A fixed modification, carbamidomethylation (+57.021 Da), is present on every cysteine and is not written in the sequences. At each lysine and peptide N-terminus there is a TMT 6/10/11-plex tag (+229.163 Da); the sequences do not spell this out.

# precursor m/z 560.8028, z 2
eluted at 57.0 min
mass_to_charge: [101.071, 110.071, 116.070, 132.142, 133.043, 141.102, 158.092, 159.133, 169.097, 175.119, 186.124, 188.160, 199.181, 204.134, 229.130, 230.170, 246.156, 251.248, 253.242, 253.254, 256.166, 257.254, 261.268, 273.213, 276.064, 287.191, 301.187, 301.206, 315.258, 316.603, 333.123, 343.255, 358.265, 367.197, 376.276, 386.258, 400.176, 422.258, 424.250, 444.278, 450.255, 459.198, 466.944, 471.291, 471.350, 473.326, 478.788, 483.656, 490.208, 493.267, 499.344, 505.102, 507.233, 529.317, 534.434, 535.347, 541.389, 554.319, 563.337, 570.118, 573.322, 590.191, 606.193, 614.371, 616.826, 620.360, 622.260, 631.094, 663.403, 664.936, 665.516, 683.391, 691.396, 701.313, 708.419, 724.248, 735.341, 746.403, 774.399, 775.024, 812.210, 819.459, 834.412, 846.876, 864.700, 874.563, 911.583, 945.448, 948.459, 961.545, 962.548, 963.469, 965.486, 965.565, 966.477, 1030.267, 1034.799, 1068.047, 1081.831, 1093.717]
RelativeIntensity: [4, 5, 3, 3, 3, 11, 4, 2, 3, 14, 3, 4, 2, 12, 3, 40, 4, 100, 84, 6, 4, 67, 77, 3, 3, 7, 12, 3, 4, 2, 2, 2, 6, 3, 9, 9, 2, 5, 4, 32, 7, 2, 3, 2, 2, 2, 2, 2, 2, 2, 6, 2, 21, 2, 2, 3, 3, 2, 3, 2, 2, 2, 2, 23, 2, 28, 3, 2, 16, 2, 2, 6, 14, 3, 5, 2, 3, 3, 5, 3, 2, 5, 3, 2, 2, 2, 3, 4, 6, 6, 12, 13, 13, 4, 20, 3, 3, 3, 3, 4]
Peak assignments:
133.043  C(cam) immonium
158.092  y1-NH3
175.119  y1
229.130  y2-NH3
230.170  cleaved tag
246.156  y2
287.191  b1
358.265  a2
386.258  b2
471.350  a3
490.208  y4-NH3
499.344  b3
507.233  y4
614.371  b4
622.260  y5
735.341  y6
746.403  a5
774.399  b5
834.412  y7
Interpretation: GVIDCTAR (high)
Molecular formula: C43[13C]4H82N13[15N]O15S
Calculated monoisotopic mass: 1119.5909 Da
Precursor mass error: +0.1 ppm
Backbone bonds with an ion: 7 of 7
Source protein: ADP/ATP translocase (MGAL_10B012675, A0A8B6GV47)
Organism: Mytilus galloprovincialis
Observed mass: 1119.591 Da

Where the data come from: Species sampled: Mytilus galloprovincialis. Recorded for this sample: run type: fraction series; material: gills; mixed conditions: control, solvent control (acetone) and TDCPP 10 µg/L at 7 and 28 days; extract: high pH reversed-phase peptide fraction; fraction: fraction 3. The proteins had been digested by trypsin. Measured on LTQ Orbitrap Elite.